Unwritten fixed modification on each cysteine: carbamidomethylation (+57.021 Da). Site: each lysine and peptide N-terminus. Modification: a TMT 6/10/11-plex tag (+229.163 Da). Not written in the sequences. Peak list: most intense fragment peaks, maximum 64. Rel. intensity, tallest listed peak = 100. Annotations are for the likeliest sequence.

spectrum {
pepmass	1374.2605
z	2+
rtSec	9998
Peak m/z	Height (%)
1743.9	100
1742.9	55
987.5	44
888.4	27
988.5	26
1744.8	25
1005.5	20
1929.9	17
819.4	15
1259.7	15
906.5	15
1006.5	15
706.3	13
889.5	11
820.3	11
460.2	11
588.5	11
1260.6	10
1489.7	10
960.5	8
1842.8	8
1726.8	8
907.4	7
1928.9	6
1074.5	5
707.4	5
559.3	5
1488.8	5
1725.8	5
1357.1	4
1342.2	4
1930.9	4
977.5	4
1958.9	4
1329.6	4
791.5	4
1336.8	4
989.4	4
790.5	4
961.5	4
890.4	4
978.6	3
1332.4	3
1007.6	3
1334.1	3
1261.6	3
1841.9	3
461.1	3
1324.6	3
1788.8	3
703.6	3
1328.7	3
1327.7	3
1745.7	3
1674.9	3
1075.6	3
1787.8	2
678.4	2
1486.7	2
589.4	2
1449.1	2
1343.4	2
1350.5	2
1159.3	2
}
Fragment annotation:
460.2  b_2
461.1  b_2 13C
559.3  b_3
588.5  y_3
589.4  y_3 13C
703.6  y_4
706.3  b_4
707.4  b_4 13C
790.5  y_5
791.5  a_5
819.4  b_5
888.4  b_6-H2O
889.5  b_6-H2O 13C
906.5  b_6
907.4  b_6 13C
960.5  y_7
961.5  y_7 13C
977.5  a_7
987.5  b_7-H2O
988.5  b_7-H2O 13C
1005.5  b_7
1006.5  b_7 13C
1259.7  y_10
1260.6  y_10 13C
1488.8  b_11
1725.8  y_14-NH3
1742.9  y_14
1787.8  b_14
1788.8  b_14 13C
1841.9  y_15
Candidate: DDVFLSVPCILGQNGISDLVK (prob. 99%)
Calculated mass: 2746.4981 Da
Precursor mass error: +3.0 ppm
Cleavages seen: 11 of 20
Protein: L-lactate dehydrogenase A chain (LDHA, P00338)
Organism: Homo sapiens

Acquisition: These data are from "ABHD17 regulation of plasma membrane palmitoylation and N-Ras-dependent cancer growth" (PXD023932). Origin (species): Homo sapiens. Conditions of this sample: strain: OCI-AML3; material: cells. Protein cleavage by trypsin. Peptides were fragmented with CID. The fragment scans are low resolution (about ±0.5 m/z).